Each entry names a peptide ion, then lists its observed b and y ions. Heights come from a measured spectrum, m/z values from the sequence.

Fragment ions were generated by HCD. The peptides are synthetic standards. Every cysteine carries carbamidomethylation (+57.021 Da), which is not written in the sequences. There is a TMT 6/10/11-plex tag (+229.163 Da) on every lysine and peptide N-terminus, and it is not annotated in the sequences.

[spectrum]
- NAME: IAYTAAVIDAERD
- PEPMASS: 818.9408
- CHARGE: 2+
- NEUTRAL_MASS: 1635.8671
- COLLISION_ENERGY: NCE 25
{290.146, 21%} <y2>;
{343.254, 65%} <b1>;
{414.291, 36%} <b2>;
{490.226, 100%} <y4>;
{577.355, 29%} <b3>;
{605.253, 9%} <y5>;
{678.402, 11%} <b4>;
{718.337, 9%} <y6>;
{749.440, 14%} <b5>;
{752.422, 72%} <b12 2+>;
{820.477, 14%} <b6>;
{888.442, 12%} <y8>;
{919.545, 27%} <b7>;
{1060.527, 22%} <y10>;
{1147.656, 59%} <b9>;
{1223.590, 22%} <y11>;
{1294.627, 44%} <y12>;
{1347.736, 11%} <b11>

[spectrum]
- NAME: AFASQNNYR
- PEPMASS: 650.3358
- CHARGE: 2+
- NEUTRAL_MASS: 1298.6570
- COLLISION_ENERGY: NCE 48
{175.119, 82%} <y1>;
{301.207, 100%} <b1>;
{338.182, 24%} <y2>;
{448.276, 88%} <b2>;
{452.225, 13%} <y3>;
{519.313, 73%} <b3>;
{566.268, 8%} <y4>;
{606.345, 34%} <b4>;
{694.327, 3%} <y5>;
{734.403, 14%} <b5>;
{781.359, 6%} <y6>;
{848.446, 7%} <b6>;
{852.396, 7%} <y7>;
{999.464, 5%} <y8>

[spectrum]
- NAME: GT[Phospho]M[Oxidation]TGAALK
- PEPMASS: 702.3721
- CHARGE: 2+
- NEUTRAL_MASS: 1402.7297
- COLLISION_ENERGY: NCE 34
{287.192, 35%} <b1>;
{376.276, 100%} <y1>;
{468.206, 69%} <b2>;
{489.360, 42%} <y2>;
{560.397, 37%} <y3>;
{615.241, 6%} <b3>;
{688.456, 88%} <y5>;
{789.503, 41%} <y6>;
{844.347, 6%} <b6>;
{936.539, 40%} <y7>;
{1028.469, 8%} <b8>

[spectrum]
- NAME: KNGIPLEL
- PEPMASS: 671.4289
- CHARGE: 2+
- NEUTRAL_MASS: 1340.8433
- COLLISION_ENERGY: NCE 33
{261.145, 6%} <y2>;
{374.229, 3%} <y3>;
{436.292, 100%} <b4 2+>;
{471.281, 37%} <y4>;
{484.818, 10%} <b5 2+>;
{541.360, 44%} <b6 2+>;
{584.365, 1%} <y5>;
{587.428, 4%} <b1>;
{605.882, 73%} <b7 2+>;
{701.471, 2%} <b2>;
{758.492, 10%} <b3>;
{871.577, 46%} <b4>;
{1081.713, 2%} <b6>

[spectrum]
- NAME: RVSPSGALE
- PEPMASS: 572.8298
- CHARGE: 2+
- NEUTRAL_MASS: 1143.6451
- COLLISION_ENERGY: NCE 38
{148.060, 81%} <y1>;
{261.145, 84%} <y2>;
{332.182, 2%} <y3>;
{378.732, 9%} <b5 2+>;
{386.271, 15%} <b1>;
{407.243, 43%} <b6 2+>;
{442.761, 100%} <b7 2+>;
{499.303, 20%} <b8 2+>;
{572.372, 8%} <b3>;
{756.457, 5%} <b5>;
{813.478, 26%} <b6>;
{884.515, 41%} <b7>